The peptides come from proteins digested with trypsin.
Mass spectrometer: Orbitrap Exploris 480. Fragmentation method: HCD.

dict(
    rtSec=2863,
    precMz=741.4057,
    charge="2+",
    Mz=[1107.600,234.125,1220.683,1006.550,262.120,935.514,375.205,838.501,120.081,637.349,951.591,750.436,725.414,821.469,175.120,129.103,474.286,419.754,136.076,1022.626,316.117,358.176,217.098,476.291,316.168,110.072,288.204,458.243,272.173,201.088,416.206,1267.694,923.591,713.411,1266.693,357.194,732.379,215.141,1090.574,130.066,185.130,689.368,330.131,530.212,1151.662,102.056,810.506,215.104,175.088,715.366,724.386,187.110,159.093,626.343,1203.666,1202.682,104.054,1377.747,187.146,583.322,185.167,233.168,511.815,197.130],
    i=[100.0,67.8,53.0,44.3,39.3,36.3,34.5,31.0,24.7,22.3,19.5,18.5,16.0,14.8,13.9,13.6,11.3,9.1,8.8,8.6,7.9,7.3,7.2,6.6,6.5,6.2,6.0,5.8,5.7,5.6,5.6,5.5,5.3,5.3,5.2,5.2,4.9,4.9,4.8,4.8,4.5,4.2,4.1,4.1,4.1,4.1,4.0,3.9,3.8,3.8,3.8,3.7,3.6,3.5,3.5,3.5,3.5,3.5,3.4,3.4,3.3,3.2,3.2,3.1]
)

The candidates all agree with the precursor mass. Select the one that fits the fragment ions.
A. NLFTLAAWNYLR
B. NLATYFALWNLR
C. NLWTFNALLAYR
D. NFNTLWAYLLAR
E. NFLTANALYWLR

NFLTANALYWLR, listed as E. The matched b and y ions number 5 for A, 2 for B, 1 for C, 3 for D and 12 for E.

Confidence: 0.99
Annotated peaks:
  175.12 y1
  288.20 y2
  474.29 y3
  637.35 y4
  750.44 y5
  821.47 y6
  935.51 y7
  1006.55 y8
  1107.60 y9
  1220.68 y10
  262.12 b2
  375.21 b3
  1090.57 y9-NH3
  1202.68 y10-H2O
  1203.67 y10-NH3
  357.19 b3-H2O
  358.18 b3-NH3
  458.24 b4-H2O
  234.13 a2
  185.13 int(AL)
  187.15 int(LT-CO)
  197.13 int(LT-H2O)
  215.14 int(LT)
  120.08 immonium F
  136.08 immonium Y
  159.09 immonium W